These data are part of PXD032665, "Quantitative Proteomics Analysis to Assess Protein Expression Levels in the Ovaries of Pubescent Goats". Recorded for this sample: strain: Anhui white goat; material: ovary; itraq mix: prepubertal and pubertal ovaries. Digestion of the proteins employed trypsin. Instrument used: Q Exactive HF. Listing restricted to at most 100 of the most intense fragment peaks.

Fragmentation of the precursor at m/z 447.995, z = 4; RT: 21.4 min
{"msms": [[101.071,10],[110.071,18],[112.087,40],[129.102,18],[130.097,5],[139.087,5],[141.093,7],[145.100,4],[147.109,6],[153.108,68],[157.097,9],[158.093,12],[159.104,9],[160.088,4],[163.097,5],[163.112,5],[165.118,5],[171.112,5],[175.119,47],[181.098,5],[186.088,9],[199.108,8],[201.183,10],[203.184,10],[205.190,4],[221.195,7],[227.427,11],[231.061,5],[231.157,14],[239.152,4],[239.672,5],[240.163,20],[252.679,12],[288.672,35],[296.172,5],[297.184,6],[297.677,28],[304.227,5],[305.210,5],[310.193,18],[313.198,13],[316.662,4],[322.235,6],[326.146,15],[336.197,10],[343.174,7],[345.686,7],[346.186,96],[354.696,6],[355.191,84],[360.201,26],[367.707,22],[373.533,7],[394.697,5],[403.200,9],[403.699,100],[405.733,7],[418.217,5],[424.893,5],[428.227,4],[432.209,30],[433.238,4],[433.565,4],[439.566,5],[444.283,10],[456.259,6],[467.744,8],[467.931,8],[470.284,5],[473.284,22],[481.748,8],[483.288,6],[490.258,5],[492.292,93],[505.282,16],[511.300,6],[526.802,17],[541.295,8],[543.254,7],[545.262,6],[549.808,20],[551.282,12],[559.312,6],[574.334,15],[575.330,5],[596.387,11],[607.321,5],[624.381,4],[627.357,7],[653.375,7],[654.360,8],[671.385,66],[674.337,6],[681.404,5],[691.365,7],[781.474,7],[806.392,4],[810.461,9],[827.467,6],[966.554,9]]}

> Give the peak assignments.
175.12 is y1 +R, 360.20 is y3 +GQ, 473.28 is y4 +I, 574.33 is y5 +T, 671.39 is y6 +P, 336.20 is y6++, 492.29 is y9++ +GVR, 549.81 is y10++ +N[Deamidated], 607.32 is y11++ +D, 231.16 is b1++ +[iTRAQ8plex]-R, 288.67 is b2++ +D, 691.37 is b3 +D, 346.19 is b3++, 806.39 is b4 +N[Deamidated], 403.70 is b4++, 432.21 is b5++ +G, 481.75 is b6++ +V, 373.53 is b7+++ +R, 439.57 is b9+++ +PT, 158.09 is y1-NH3, 343.17 is y3-NH3, 456.26 is y4-NH3, 653.38 is y6-H2O, 654.36 is y6-NH3, 810.46 is y7-NH3, 405.73 is y7-NH3++, 966.55 is y9-NH3, 483.29 is y9-H2O++, 541.30 is y10-NH3++, 559.31 is b2-NH3, 674.34 is b3-NH3, 394.70 is b4-H2O++, 551.28 is b7-NH3++, 129.10 is internal GV-CO, 157.10 is internal GV, 171.11 is internal IG, 181.10 is internal PT-H2O, 186.09 is internal GQ, 199.11 is internal PT, 231.06 is internal DD, 313.20 is internal GVR, 428.23 is internal N[Deamidated]GVR, 101.07 is imm Q, 112.09 is imm R-NH3

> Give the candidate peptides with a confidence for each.
[iTRAQ8plex]-RDDN[Deamidated]GVRPTIGQR
Confidence: very high, 99%

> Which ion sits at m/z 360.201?
m/z 360.201 = y3; the last 3 residues (GQR), charge 1+.